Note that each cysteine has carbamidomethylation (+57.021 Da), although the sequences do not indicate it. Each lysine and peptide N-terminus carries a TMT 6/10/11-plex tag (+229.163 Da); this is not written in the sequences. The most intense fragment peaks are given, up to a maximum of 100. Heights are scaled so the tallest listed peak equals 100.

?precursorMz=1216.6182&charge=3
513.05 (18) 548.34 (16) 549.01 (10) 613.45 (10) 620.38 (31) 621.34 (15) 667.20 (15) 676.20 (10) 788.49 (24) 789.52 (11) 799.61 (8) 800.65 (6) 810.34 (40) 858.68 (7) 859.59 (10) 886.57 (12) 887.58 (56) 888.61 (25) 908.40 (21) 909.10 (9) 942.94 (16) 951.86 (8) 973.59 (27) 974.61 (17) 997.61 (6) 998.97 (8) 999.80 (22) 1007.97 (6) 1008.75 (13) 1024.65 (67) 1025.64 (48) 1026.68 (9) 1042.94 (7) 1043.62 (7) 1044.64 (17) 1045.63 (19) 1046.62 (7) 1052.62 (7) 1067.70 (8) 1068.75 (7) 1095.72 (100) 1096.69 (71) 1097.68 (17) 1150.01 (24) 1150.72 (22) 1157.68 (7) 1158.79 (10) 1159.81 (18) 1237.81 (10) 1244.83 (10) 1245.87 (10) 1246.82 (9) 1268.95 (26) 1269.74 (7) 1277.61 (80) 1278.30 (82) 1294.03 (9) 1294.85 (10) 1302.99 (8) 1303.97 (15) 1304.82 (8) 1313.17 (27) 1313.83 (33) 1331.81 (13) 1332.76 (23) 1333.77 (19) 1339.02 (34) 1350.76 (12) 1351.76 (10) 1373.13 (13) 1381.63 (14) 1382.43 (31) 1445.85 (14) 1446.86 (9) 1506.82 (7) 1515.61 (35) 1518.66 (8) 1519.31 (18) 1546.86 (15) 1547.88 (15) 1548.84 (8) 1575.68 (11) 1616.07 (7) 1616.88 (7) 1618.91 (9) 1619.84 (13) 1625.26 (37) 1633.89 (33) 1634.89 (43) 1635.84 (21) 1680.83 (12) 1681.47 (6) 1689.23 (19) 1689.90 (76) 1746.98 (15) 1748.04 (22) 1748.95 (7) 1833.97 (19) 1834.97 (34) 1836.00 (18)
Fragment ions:
mz,ion
613.45,y5
799.61,y7 +GE
886.57,y8 +S
973.59,y9 +S
1044.64,y10 +A
1157.68,y11 +L
1244.83,y12 +S
1331.81,y13 +S
1445.85,y14 +N
1546.86,y15 +T
1633.89,y16 +S
1746.98,y17 +L
1833.97,y18 +S
1277.61,y26++
620.38,b4
788.49,b6 +PA
887.58,b7 +V
1024.65,b8 +H
513.05,b8++
1095.72,b9 +A
548.34,b9++
1350.76,b12 +PGT
676.20,b12++
1618.91,b15 +PGN
810.34,b15++
858.68,b16++ +P
951.86,b18++ +VS
1007.97,b19++ +L
1302.99,b25++
1518.66,b30++
1689.23,b33++ +LVE
1332.76,b12-H2O
859.59,a7
1067.70,a9
908.40,b17++ or y18-H2O++
1381.63,b27++ or y28++
621.34,b4 M+1
789.52,b6 M+1
888.61,b7 M+1
974.61,y9 M+1
1025.64,b8 M+1
1096.69,b9 M+1
1333.77,b12-H2O M+1
1351.76,b12 M+1
1446.86,y14 M+1
1547.88,y15 M+1
Plausible peptides:
* SSSEPAVHAPGTPGNPVSLSTNSSLASSGELVEPR | 0.99
Mods: only the fixed ones; Bond coverage: 22 of 34; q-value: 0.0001; From protein: MICAL-like protein 1 (MICALL1, Q8N3F8); Protein's organism: Homo sapiens; Measured neutral mass: 3646.833 Da; Stretches of unproven order: S1-E4, P5-A6, P10-T12, P13-N15, G29-E30, L31-E33, P34-R35

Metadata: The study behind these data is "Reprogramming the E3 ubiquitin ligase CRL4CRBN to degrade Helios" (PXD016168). Derived from Homo sapiens. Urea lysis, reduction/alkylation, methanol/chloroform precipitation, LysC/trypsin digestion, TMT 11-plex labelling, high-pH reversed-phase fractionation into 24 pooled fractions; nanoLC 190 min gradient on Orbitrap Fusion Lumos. Experimental condition: run type: fraction series; strain: Jurkat; material: cells; health: T-cell acute lymphoblastic leukemia cell line; time: 4 hours; tmt channels: vehicle (DMSO) x3, ALV1 1 µM, ALV2 1 µM; fraction: 19. The protein sample was treated with trypsin for digestion. For these measurements the instrument was Orbitrap Fusion Lumos and fragmentation was done by CID. The fragment scans are low resolution (about ±0.5 m/z).